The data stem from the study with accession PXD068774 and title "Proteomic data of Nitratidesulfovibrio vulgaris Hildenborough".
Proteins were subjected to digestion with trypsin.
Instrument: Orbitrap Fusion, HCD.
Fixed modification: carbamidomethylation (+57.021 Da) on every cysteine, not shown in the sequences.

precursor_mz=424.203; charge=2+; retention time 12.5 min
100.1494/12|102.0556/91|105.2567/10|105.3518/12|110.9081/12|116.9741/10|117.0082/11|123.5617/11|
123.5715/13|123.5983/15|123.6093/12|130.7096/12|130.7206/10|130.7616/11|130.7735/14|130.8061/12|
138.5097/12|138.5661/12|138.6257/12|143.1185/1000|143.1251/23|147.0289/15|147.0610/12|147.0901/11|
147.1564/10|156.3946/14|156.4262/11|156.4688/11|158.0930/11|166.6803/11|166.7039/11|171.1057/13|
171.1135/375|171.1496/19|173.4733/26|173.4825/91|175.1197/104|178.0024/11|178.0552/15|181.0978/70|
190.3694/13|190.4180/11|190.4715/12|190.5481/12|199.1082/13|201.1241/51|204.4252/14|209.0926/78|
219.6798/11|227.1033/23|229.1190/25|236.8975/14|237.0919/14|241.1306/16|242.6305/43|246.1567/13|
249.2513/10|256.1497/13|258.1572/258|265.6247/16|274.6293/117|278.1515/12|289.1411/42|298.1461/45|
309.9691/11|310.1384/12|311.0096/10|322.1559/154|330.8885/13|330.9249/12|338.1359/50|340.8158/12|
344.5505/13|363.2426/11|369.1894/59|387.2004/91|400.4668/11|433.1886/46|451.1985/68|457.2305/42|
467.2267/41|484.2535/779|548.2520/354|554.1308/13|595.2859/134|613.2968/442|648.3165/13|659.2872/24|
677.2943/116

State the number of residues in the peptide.
A total of 7 residues.

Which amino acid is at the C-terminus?
That is arginine (R).

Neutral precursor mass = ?
That works out to 846.391 Da: (m/z − 1.00728) × 2.

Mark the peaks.
y1: 175.1197
y2: 322.1559
y3: 451.1985
y4: 548.2520
y4²⁺: 274.6293
y5: 677.2943
b2: 171.1135
y1-NH3: 158.0930
y2-CH4SO: 258.1572
y3-CH4SO: 387.2004
y3-H2O: 433.1886
y4-CH4SO: 484.2535
y4-CH4SO²⁺: 242.6305
y4-H2O²⁺: 265.6247
y5-CH4SO: 613.2968
y5-H2O: 659.2872
a2: 143.1185
internal EP-CO: 199.1082
internal VE-CO: 201.1241
internal EP-H2O: 209.0926
internal EP: 227.1033
internal VE: 229.1190
immonium E: 102.0556

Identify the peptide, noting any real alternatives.
* AVEPEM[Oxidation]R (0.99)

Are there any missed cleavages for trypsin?
No.

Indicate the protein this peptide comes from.
Ech hydrogenase, subunit EchA, putative (DVU_0434, Q72EY4), residues 252 to 258.

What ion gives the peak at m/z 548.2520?
Identity of m/z 548.2520: y4 - the last 4 residues (PEMR), charge 1+.

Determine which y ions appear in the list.
y1, y2, y3, y4 and y5.